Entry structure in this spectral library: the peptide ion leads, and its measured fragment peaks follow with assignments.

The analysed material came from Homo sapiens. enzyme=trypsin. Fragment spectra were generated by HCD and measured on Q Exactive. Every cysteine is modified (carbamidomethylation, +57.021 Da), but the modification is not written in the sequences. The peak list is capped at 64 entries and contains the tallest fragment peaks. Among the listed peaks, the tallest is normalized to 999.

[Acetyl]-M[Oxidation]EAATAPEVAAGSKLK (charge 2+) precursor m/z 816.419
111.062;40 / 129.102;97 [y1-H2O]
136.075;28 / 147.113;42 [y1]
175.118;33 / 190.053;372 [b1]
201.086;25 [int(EA)] / 208.553;26
226.118;39 / 227.102;26 [int(PE)]
255.097;46 [b2-CH4SO] / 272.124;38 [int(EAA)]
272.160;33 / 288.202;129
319.095;404 [b2] / 326.135;47 [b3-CH4SO]
337.150;30 / 355.161;75
373.172;25 [int(EAAT)] / 390.132;517 [b3]
397.171;30 [b4-CH4SO] / 397.207;26 [int(APEV)]
426.197;28 / 443.158;26 [b4-H2O]
461.169;186 [b4] / 473.290;38
480.208;26 / 500.293;70 [y10^2+]
532.345;65 [y5] / 544.206;288 [b5-H2O]
544.313;30 / 562.217;91 [b5]
588.315;28 / 603.381;77 [y6]
615.243;120 [b6-H2O] / 674.418;94 [y7]
737.880;43 / 738.387;43
740.393;55 / 773.487;65 [y8]
784.415;35 [p-CH4SO^2+] / 785.918;29
786.416;38 / 794.424;25
794.921;32 / 798.414;56
799.405;30 / 806.929;105
807.426;167 / 853.475;66
902.532;27 [y9] / 924.514;25
981.569;26 [y10-H2O] / 999.581;999 [y10]
1070.618;320 [y11] / 1087.623;34
1118.602;41 / 1171.664;366 [y12]
1224.691;34 [y13-H2O] / 1242.702;258 [y13]
1313.741;55 [y14] / 1343.674;41
1344.674;42 / 1442.784;68 [y15]
Confidence: 99%

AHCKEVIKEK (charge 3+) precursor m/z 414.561
102.055;86 [E immonium] / 110.071;593 [H immonium]
129.102;999 [y1-H2O] / 130.086;229 [y1-NH3]
136.075;186 / 136.087;85
147.113;243 [y1] / 166.061;138
175.119;93 / 181.108;217 [a2]
192.076;208 / 207.112;139
209.103;576 [b2] / 223.627;88
240.134;167 / 242.186;102 [int(IK)]
258.145;199 [y2-H2O] / 268.651;135
269.114;83 / 276.155;202 [y2]
278.121;109 / 289.133;106 [int(CK)]
298.097;76 [int(HC)] / 299.642;75
303.214;78 / 304.169;111
304.634;90 [b5-H2O^2+] / 313.639;120 [b5^2+]
313.657;89 / 339.687;67
349.176;216 / 350.852;207
363.174;95 [b6^2+] / 369.134;116 [b3]
371.228;81 [int(IKE)] / 372.185;133
384.878;88 / 385.208;90
386.238;98 [y3-H2O] / 387.547;68
390.881;306 [y9^3+] / 393.551;529
404.250;232 [y3] / 405.718;87
408.558;86 [p-H2O^3+] / 408.883;93 [p-NH3^3+]
418.176;84 [int(CKE)] / 501.278;91
505.291;96 / 508.282;72 [y8-H2O^2+]
517.243;65 [int(CKEV)] / 517.288;262 [y8^2+]
517.334;273 [y4] / 536.293;65
557.288;99 / 572.314;67
585.817;104 [y9^2+] / 607.330;73
608.260;84 [b5-H2O] / 616.402;158 [y5]
626.270;82 [b5] / 708.448;78
725.337;81 [b6] / 745.444;133 [y6]
Confidence: 99%

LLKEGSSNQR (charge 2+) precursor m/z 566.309
100.603;14 / 101.108;12 [K immonium]
110.072;52 / 129.102;999
130.086;32 / 147.113;53
175.119;124 [y1] / 189.087;57
195.113;14 / 197.164;16
199.180;306 [a2] / 209.528;27
212.139;12 / 217.082;71
227.175;53 [b2] / 240.134;121 [int(KE-H2O)]
242.186;91 [int(LK)] / 258.145;73 [int(KE)]
286.139;10 / 303.871;13
346.124;43 / 353.219;11 [int(LKE-H2O)]
371.228;49 [int(LKE)] / 393.253;11
444.219;12 [y8-H2O^2+] / 444.711;104 [y8-NH3^2+]
451.248;36 / 453.225;569 [y8^2+]
453.262;14 / 457.772;29
466.302;31 [b4-H2O] / 474.221;24
484.313;101 [b4] / 504.252;48 [y4]
509.766;145 [y9^2+] / 527.295;29
534.284;30 / 544.319;416
556.807;10 / 557.301;49 [p-H2O^2+]
559.308;12 / 569.290;31
587.302;120 / 591.284;80 [y5]
648.241;15 / 648.304;614 [y6]
657.403;146 / 715.412;11
759.338;67 [y7-H2O] / 777.346;967 [y7]
785.497;66 / 787.328;16
856.523;11 / 887.440;11
888.418;30 [y8-NH3] / 905.441;519 [y8]
914.534;47 / 1018.523;39 [y9]
Confidence: 99%

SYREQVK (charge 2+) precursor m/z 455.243
101.071;25 [Q immonium] / 101.108;12 [K immonium]
110.071;20 / 129.102;580 [y1-H2O]
130.086;479 [y1-NH3] / 136.075;52 [Y immonium]
147.113;545 [y1] / 183.113;12
195.524;11 / 208.944;44
223.107;321 [a2] / 228.171;16 [y2-H2O]
246.181;114 [y2] / 251.102;65 [b2]
272.171;17 / 277.139;226
286.150;15 [int(RE)] / 301.140;23
303.177;14 / 303.880;33
315.137;16 / 318.657;63
323.650;55 [b5-H2O^2+] / 324.142;11 [b5-NH3^2+]
332.656;100 [b5^2+] / 350.673;15
356.228;18 [y3-H2O] / 357.212;37 [y3-NH3]
359.678;42 / 368.192;120
407.203;62 [b3] / 411.725;21 [y6^2+]
414.208;23 [int(REQ)] / 440.238;15
440.735;16 / 446.237;20 [p-H2O^2+]
446.729;66 [p-NH3^2+] / 502.985;11
503.282;23 [y4] / 508.249;71 [a4]
518.235;23 [b4-H2O] / 536.245;186 [b4]
553.271;119 / 577.269;20 [int(YREQ)]
635.088;10 / 636.308;183 [a5]
642.354;120 [y5-NH3] / 647.278;21 [b5-NH3]
659.382;84 [y5] / 664.303;999 [b5]
676.340;11 / 679.371;11
718.351;47 / 735.300;21
735.376;769 [a6] / 746.346;13 [b6-NH3]
763.371;431 [b6] / 765.370;13
780.399;78 / 781.382;107
793.381;39 / 805.421;24 [y6-NH3]
822.442;17 [y6] / 935.719;11
Confidence: 99%